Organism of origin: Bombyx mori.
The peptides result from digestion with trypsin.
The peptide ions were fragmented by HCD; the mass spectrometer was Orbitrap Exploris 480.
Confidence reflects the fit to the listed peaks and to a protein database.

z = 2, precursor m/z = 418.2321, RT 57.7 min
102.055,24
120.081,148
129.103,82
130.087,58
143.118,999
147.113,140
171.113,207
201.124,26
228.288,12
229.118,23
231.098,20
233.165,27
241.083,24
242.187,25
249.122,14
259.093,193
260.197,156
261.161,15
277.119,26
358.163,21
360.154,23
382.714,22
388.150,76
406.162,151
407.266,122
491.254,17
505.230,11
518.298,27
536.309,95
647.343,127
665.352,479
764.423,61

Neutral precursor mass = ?
Using (m/z − 1.00728) × 2, the mass is 834.450 Da.

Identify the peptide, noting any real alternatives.
AVEEFLK (confidence 99%)

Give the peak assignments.
a2 143.118, y5 665.352, b2 171.113, internal EE 259.093, y2 260.197, internal EEF 406.162, F immonium 120.081, y1 147.113, y5-H2O 647.343, y3 407.266, y4 536.309, y1-H2O 129.103, internal EEF-H2O 388.150, y6 764.423, y1-NH3 130.087, y4-H2O 518.298, internal FL-CO 233.165, internal VE-CO 201.124, internal EF 277.119, y2-H2O 242.187, E immonium 102.055, internal EE-H2O 241.083, internal VE 229.118, y6^2+ 382.714, internal VEE 358.163, internal EE-CO 231.098, internal FL 261.161, internal EF-CO 249.122, internal VEEF 505.230

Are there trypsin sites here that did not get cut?
None present.

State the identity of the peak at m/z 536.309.
The ion y4 accounts for m/z 536.309: the last 4 residues (EFLK), charge 1+.

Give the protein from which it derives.
Sex-specific storage-protein 2 (SP2, P20613), residues 78 to 84 (shared; other genes: 1).

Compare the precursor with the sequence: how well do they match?
The m/z calculates to 418.2316, so the error is +1.1 ppm.